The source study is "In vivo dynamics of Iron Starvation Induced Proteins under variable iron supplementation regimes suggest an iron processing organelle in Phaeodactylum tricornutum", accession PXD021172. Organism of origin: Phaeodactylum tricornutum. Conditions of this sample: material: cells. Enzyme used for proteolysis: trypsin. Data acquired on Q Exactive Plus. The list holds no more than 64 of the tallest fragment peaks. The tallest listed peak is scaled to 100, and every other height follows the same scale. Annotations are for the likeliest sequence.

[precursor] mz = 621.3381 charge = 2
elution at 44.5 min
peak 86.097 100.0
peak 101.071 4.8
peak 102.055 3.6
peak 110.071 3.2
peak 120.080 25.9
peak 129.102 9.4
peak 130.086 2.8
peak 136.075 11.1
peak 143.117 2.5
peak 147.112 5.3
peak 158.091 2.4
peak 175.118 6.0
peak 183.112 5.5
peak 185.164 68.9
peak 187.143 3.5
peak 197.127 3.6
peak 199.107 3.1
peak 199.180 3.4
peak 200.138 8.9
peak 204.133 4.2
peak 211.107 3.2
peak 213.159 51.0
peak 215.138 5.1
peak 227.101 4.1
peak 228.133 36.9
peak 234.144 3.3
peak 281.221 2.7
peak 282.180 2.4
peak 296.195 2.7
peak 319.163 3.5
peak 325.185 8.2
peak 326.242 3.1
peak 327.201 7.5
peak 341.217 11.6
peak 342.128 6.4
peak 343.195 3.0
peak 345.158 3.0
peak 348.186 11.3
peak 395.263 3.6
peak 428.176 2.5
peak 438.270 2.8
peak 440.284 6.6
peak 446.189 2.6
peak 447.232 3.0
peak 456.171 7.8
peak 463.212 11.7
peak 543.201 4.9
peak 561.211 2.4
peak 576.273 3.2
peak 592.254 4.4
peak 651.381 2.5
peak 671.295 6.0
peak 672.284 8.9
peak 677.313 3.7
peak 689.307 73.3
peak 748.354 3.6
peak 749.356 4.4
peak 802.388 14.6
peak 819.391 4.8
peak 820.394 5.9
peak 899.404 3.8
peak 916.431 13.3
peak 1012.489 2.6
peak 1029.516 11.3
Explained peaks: y(1) at 147.11; y(2) at 234.14; y(3) at 348.19; y(4) at 463.21; y(5) at 592.25; y(6) at 689.31; y(6)²⁺ at 345.16; y(7) at 802.39; y(8) at 916.43; y(9) at 1029.52; b(2) at 213.16; b(3) at 326.24; b(4) at 440.28; y(1)-H2O at 129.10; y(1)-NH3 at 130.09; y(4)-NH3 at 446.19; y(6)-H2O at 671.30; y(6)-NH3 at 672.28; y(8)-NH3 at 899.40; y(9)-NH3 at 1012.49; a(2) at 185.16; int. PE-CO at 199.11; int. IN-CO at 200.14; int. PE at 227.10; int. IN at 228.13; int. NLP at 325.19; int. VIN at 327.20; int. INL at 341.22; int. PED at 342.13; int. INLP at 438.27; int. PEDN at 456.17; int. PEDNS at 543.20; imm(L/I) at 86.10; imm(E) at 102.06
Suggested sequence: LVINLPEDNSK
Estimated confidence: 0.99
PTMs: none; Precursor mass error: -3.8 ppm; Intensity explained: 79%; From protein: Uncharacterized protein (PTTT1_LOCUS44414, A0A8J9T4B6); Residues: 203-213; Taxon: Phaeodactylum tricornutum; Measured neutral mass: 1240.662 Da; Order not shown by the fragments: L1-V2
Probable co-eluting peptide: GAITIIGGGDSVAATEQSGR/3 at m/z 620.65, with y(1) at 175.12; b(4) at 343.20; y(4) at 447.23; y(5) at 576.27; y(6) at 677.31; y(7) at 748.35; y(8) at 819.39